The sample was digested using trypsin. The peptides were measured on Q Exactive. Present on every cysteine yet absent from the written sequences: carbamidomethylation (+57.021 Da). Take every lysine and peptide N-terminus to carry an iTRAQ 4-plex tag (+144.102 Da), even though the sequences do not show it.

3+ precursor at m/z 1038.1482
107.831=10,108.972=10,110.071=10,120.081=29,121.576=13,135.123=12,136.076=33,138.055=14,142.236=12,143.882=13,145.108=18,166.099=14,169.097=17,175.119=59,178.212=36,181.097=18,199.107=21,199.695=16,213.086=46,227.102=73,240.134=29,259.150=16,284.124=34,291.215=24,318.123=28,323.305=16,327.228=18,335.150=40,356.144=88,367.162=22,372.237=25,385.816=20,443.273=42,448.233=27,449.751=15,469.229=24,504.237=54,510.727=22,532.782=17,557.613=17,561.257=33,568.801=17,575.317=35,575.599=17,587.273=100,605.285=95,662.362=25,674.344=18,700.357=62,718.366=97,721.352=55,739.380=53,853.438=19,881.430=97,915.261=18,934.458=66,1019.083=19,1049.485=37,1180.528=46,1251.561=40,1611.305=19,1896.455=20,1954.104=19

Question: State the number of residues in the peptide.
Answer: It has 25 residues.

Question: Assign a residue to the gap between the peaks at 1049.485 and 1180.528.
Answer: A residue mass of 131.040, that of methionine (M), matches the observed gap of 131.043.

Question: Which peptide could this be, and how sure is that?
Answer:
#1 NMNTLYPDATPEELQAMDNVCIICR [0.99]

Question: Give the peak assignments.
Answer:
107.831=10 [n/a],108.972=10 [n/a],110.071=10 [n/a],120.081=29 [n/a],121.576=13 [n/a],135.123=12 [n/a],136.076=33 [immonium Y],138.055=14 [n/a],142.236=12 [n/a],143.882=13 [n/a],145.108=18 [cleaved tag],166.099=14 [n/a],169.097=17 [n/a],175.119=59 [y_1],178.212=36 [n/a],181.097=18 [int TP-18],199.107=21 [int TP],199.695=16 [n/a],213.086=46 [int PD],227.102=73 [int PE],240.134=29 [n/a],259.150=16 [b_1],284.124=34 [int PDA],291.215=24 [n/a],318.123=28 [y_2-17],323.305=16 [n/a],327.228=18 [n/a],335.150=40 [y_2],356.144=88 [int PEE],367.162=22 [n/a],372.237=25 [n/a],385.816=20 [n/a],443.273=42 [n/a],448.233=27 [y_3],449.751=15 [n/a],469.229=24 [int PEEL],504.237=54 [b_3],510.727=22 [n/a],532.782=17 [n/a],557.613=17 [n/a],561.257=33 [n/a],568.801=17 [n/a],575.317=35 [n/a],575.599=17 [n/a],587.273=100 [b_4-18],605.285=95 [b_4],662.362=25 [n/a],674.344=18 [n/a],700.357=62 [b_5-18],718.366=97 [b_5],721.352=55 [y_5],739.380=53 [n/a],853.438=19 [a_6],881.430=97 [b_6],915.261=18 [n/a],934.458=66 [y_7],1019.083=19 [n/a],1049.485=37 [y_8],1180.528=46 [y_9],1251.561=40 [y_10],1611.305=19 [n/a],1896.455=20 [n/a],1954.104=19 [n/a]

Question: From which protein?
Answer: E3 ubiquitin-protein ligase synoviolin (Syvn1, A0A0R4J1R1), residues 271 to 295.

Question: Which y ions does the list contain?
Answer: y1, y2, y3, y5, y7, y8, y9 and y10.

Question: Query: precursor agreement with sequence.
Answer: We calculate m/z 1038.1491, so the error is -0.9 ppm.